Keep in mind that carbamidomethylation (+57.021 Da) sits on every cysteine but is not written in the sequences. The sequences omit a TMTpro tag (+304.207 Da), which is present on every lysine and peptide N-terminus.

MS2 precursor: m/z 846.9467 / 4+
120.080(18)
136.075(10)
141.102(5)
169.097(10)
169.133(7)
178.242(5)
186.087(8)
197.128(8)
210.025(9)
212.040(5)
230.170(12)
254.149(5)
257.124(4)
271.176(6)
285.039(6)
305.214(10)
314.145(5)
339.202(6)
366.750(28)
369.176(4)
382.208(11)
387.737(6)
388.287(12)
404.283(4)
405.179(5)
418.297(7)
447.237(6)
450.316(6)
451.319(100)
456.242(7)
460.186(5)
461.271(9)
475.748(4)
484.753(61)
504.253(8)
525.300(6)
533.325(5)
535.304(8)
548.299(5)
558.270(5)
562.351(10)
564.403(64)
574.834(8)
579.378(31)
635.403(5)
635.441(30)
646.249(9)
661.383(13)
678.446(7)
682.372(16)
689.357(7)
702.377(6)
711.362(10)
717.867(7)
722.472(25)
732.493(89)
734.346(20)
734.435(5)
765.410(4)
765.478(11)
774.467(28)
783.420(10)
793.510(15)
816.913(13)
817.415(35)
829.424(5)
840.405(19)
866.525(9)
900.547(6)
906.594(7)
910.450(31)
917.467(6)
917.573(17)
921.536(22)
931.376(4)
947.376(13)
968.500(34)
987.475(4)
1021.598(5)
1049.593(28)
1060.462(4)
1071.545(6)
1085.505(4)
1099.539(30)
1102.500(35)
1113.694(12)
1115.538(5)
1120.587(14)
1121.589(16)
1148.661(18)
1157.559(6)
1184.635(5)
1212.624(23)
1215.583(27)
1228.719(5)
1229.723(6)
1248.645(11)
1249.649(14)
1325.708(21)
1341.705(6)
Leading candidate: TEFTQGMILPTM[Oxidation]NGESVDPVGQPALK (fairly confident, 95%)
Chemical formula: C136[13C]14H244N32[15N]4O47S2
Bond coverage: 14 of 25
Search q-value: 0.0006
Source protein: Activator of 90 kDa heat shock protein ATPase homolog 1 (AHSA1, O95433)
Position in protein: 157-182
Taxon: Homo sapiens
Precursor neutral mass: 3383.758 Da
Interpreted peaks: 120.080 [immonium F] | 254.149 [PVG internal] | 305.214 [cleaved tag] | 366.750 [y(4)++] | 369.176 [DPVG internal] | 382.208 [PVGQ internal] | 451.319 [y(1)+] | 460.186 [PTM[Oxidation]N internal] | 535.304 [b(2)+] | 564.403 [y(2)+] | 635.441 [y(3)+] | 646.249 [PTM[Oxidation]NGE internal] | 682.372 [b(3)+] | 732.493 [y(4)+] | 765.410 [b(4)-H2O+] | 783.420 [b(4)+] | 900.547 [y(6)-NH3+] | 917.573 [y(6)+] | 968.500 [b(6)+] | 1071.545 [a(7)+] | 1099.539 [b(7)+] | 1113.694 [y(8)+] | 1184.635 [a(8)+] | 1212.624 [b(8)+] | 1228.719 [y(9)+] | 1229.723 [y(9)+ 13C] | 1325.708 [b(9)+]

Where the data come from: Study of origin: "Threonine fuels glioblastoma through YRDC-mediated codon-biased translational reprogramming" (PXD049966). Sample from Homo sapiens. Conditions of this sample: strain: GSC456; material: glioblastoma stem cells; health: glioblastoma; fraction: 04. For digestion, trypsin was used. MS instrument: Orbitrap Fusion Lumos | fragmentation: HCD.